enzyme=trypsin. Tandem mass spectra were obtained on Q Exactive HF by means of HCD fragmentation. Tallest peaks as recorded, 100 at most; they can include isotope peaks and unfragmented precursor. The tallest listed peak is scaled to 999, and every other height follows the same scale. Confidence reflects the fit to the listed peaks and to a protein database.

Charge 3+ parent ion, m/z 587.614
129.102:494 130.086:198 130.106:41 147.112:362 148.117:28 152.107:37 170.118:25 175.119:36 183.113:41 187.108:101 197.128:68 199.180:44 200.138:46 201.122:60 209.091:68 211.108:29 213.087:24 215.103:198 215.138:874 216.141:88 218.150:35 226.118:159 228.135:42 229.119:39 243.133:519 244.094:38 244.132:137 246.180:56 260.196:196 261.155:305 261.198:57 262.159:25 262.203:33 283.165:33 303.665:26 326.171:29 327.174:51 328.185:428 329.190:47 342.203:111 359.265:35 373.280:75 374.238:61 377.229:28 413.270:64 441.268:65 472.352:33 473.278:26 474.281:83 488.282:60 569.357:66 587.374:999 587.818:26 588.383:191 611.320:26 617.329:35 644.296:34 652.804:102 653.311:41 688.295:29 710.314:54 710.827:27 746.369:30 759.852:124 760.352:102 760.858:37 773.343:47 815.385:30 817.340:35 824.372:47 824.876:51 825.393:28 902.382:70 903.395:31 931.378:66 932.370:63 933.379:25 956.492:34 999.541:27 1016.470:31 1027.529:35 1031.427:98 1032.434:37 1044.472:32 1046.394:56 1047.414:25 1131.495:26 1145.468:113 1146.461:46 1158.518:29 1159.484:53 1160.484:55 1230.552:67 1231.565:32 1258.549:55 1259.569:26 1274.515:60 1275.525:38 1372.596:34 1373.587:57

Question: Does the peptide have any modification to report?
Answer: Yes, it is modified: deamidation on N4.

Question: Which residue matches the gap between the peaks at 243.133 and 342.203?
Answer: Between the peaks lies a gap of 99.070, matching valine (V), for which the residue mass is 99.068.

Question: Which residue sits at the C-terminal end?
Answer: Lysine (K)

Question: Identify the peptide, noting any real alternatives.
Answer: LEVN(+0.98)GRESEEENLNK
P(correct): 98%

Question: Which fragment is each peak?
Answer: {"129.102": "y1-H2O", "130.086": "y1-NH3", "130.106": "y1-H2O isotope", "147.112": "y1", "148.117": "y1 isotope", "187.108": "int. VN(+0.98)-CO", "200.138": "int. NL-CO", "201.122": "int. EV-CO", "211.108": "int. EV-H2O", "215.103": "int. VN(+0.98)", "215.138": "a2", "216.141": "a2 isotope", "228.135": "int. NL", "229.119": "int. EV", "243.133": "b2", "244.094": "int. EN", "261.155": "y2", "262.159": "y2 isotope", "342.203": "b3", "374.238": "y3", "488.282": "y4", "617.329": "y5", "644.296": "y11-NH3^2", "652.804": "y11^2", "653.311": "y11^2 isotope", "710.314": "y12^2", "746.369": "y6", "759.852": "y13^2", "760.352": "y13^2 isotope", "760.858": "y13^2 2nd isotope", "824.372": "y14^2", "824.876": "y14^2 isotope", "1230.552": "y10-NH3", "1231.565": "y10-NH3 isotope"}